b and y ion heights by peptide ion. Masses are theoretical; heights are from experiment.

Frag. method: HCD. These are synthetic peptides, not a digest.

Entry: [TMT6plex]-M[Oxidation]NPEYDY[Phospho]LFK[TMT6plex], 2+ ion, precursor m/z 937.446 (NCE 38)
	376.276 = 100 "y1"
	377.206 = 30 "b1"
	491.249 = 26 "b2"
	523.344 = 54 "y2"
	579.278 = 1 "y6²⁺"
	636.428 = 24 "y3"
	692.325 = 4 "y8²⁺"
	717.344 = 5 "b4"
	879.458 = 38 "y4"
	994.485 = 16 "y5"
	995.434 = 10 "b6"
	1157.548 = 18 "y6"
	1238.464 = 3 "b7"
	1383.644 = 30 "y8"
	1497.686 = 6 "y9"

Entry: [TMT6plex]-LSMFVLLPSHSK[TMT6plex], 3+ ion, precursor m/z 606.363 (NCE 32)
	300.687 = 27 "y3²⁺"
	343.254 = 3 "b1"
	344.203 = 9 "y4²⁺"
	376.276 = 8 "y1"
	392.729 = 81 "y5²⁺"
	430.286 = 1 "b2"
	449.271 = 14 "y6²⁺"
	463.308 = 29 "y2"
	505.813 = 2 "y7²⁺"
	561.327 = 8 "b3"
	687.399 = 15 "y4"
	708.395 = 33 "b4"
	721.407 = 2 "b11²⁺"
	784.451 = 100 "y5"
	807.464 = 71 "b5"
	897.536 = 6 "y6"
	920.548 = 72 "b6"
	1010.620 = 2 "y7"
	1033.632 = 34 "b7"
	1217.717 = 2 "b9"

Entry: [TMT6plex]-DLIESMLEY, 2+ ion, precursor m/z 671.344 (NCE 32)
	182.081 = 19 "y1"
	311.124 = 3 "y2"
	345.197 = 3 "b1"
	458.281 = 9 "b2"
	571.365 = 20 "b3"
	700.408 = 30 "b4"
	787.440 = 83 "b5"
	918.480 = 100 "b6"
	1031.564 = 34 "b7"
	1160.607 = 15 "b8"

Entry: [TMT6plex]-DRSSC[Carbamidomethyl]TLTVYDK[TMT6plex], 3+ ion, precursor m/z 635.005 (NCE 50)
	251.153 = 22 "b2²⁺"
	294.669 = 7 "b3²⁺"
	338.185 = 9 "b4²⁺"
	345.197 = 37 "b1"
	376.276 = 100 "y1"
	418.200 = 18 "b5²⁺"
	468.724 = 21 "b6²⁺"
	491.303 = 43 "y2"
	501.298 = 11 "b2"
	525.266 = 9 "b7²⁺"
	575.790 = 3 "b8²⁺"
	588.330 = 3 "b3"
	654.366 = 36 "y3"
	658.342 = 46 "y9²⁺"
	675.362 = 11 "b4"
	835.393 = 6 "b5"
	854.482 = 4 "y5"
	936.441 = 10 "b6"
	1049.525 = 4 "b7"
	1150.572 = 2 "b8"

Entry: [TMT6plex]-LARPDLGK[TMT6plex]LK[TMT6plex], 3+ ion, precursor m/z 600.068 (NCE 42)
	285.700 = 13 "b3²⁺"
	343.254 = 55 "b1"
	376.276 = 100 "y1"
	391.740 = 86 "b5²⁺"
	414.291 = 31 "b2"
	448.282 = 4 "b6²⁺"
	452.323 = 12 "y4²⁺"
	489.360 = 32 "y2"
	508.865 = 83 "y5²⁺"
	566.379 = 5 "y6²⁺"
	570.393 = 27 "b3"
	614.905 = 49 "y7²⁺"
	655.421 = 15 "b8²⁺"
	667.445 = 6 "b4"
	711.964 = 12 "b9²⁺"
	728.474 = 8 "y9²⁺"
	782.472 = 83 "b5"
	846.618 = 6 "y3"
	903.639 = 10 "y4"
	952.578 = 6 "b7"
	1016.723 = 21 "y5"
	1228.803 = 14 "y7"

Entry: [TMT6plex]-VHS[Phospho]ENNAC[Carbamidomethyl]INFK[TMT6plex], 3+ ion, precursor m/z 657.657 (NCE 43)
	233.652 = 11 "b2²⁺"
	317.152 = 5 "b3²⁺"
	329.239 = 44 "b1"
	376.276 = 100 "y1"
	466.298 = 31 "b2"
	495.716 = 12 "b6²⁺"
	523.344 = 37 "y2"
	531.234 = 7 "b7²⁺"
	637.387 = 44 "y3"
	750.471 = 11 "y4"
	910.502 = 5 "y5"

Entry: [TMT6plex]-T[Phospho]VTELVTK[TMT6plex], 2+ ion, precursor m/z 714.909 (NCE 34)
	376.276 = 64 "y1"
	411.184 = 67 "b1"
	477.323 = 100 "y2"
	510.253 = 9 "b2"
	576.392 = 63 "y3"
	611.300 = 4 "b3"
	689.476 = 55 "y4"
	740.343 = 14 "b4"
	818.518 = 29 "y5"
	853.427 = 13 "b5"
	919.566 = 64 "y6"
	952.495 = 10 "b6"
	1018.635 = 52 "y7"

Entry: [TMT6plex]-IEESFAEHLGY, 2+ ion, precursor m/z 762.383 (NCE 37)
	182.081 = 2 "y1"
	239.103 = 2 "y2"
	343.254 = 7 "b1"
	472.297 = 7 "b2"
	489.246 = 5 "y4"
	586.793 = 25 "b8²⁺"
	601.339 = 11 "b3"
	643.335 = 2 "b9²⁺"
	671.846 = 3 "b10²⁺"
	688.371 = 25 "b4"
	835.440 = 35 "b5"
	906.477 = 48 "b6"
	1035.520 = 100 "b7"
	1172.578 = 2 "b8"

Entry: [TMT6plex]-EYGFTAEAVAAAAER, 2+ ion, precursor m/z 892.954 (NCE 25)
	175.119 = 71 "y1"
	304.162 = 5 "y2"
	359.213 = 100 "b1"
	375.199 = 10 "y3"
	446.236 = 15 "y4"
	517.273 = 6 "y5"
	522.276 = 44 "b2"
	579.298 = 22 "b3"
	588.310 = 23 "y6"
	687.378 = 13 "y7"
	726.366 = 37 "b4"
	758.416 = 47 "y8"
	827.414 = 23 "b5"
	887.458 = 19 "y9"
	898.451 = 17 "b6"
	958.495 = 17 "y10"
	1027.493 = 27 "b7"
	1059.543 = 24 "y11"
	1098.531 = 10 "b8"
	1197.599 = 14 "b9"
	1206.611 = 9 "y12"
	1263.633 = 25 "y13"
	1268.636 = 6 "b10"
	1339.673 = 8 "b11"
	1426.696 = 31 "y14"

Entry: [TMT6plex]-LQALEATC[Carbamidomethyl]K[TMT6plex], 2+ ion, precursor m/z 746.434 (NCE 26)
	343.254 = 100 "b1"
	376.276 = 36 "y1"
	471.313 = 82 "b2"
	536.306 = 39 "y2"
	542.350 = 64 "b3"
	575.310 = 3 "y8²⁺"
	637.354 = 48 "y3"
	655.434 = 60 "b4"
	708.391 = 82 "y4"
	784.477 = 85 "b5"
	837.434 = 74 "y5"
	855.514 = 40 "b6"
	950.518 = 53 "y6"
	956.561 = 25 "b7"
	1021.555 = 64 "y7"
	1116.592 = 10 "b8"
	1149.614 = 75 "y8"